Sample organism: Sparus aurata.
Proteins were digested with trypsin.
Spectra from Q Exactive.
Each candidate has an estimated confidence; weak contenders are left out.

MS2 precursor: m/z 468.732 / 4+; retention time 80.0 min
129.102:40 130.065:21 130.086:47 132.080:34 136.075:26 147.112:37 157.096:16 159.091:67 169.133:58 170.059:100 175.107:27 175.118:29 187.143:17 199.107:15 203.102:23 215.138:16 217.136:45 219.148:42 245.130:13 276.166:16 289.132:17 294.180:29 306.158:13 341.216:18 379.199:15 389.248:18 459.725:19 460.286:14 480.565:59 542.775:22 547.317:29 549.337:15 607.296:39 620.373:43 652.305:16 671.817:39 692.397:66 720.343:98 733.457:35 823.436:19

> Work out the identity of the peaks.
159.091	imm. W
175.118	y1
276.166	y2
306.158	a2
389.248	y3
460.286	y4
480.565	y12(3+)
542.775	y9(2+)
547.317	y5
607.296	y10(2+)
671.817	y11(2+)
720.343	y12(2+)

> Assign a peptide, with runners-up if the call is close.
WFVPEEERHDSALTR
P(correct): 0.99

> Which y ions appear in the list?
y1, y2, y3, y4, y5, y9, y10, y11 and y12.

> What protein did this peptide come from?
Glutathione S-transferase rho (LOC115578778, A0A671U177), residues 121 to 135.

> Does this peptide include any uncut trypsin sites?
The chain stayed uncut after R8, which makes 1.

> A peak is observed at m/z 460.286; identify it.
m/z 460.286 corresponds to y4, i.e. the last 4 residues (ALTR), charge 1+.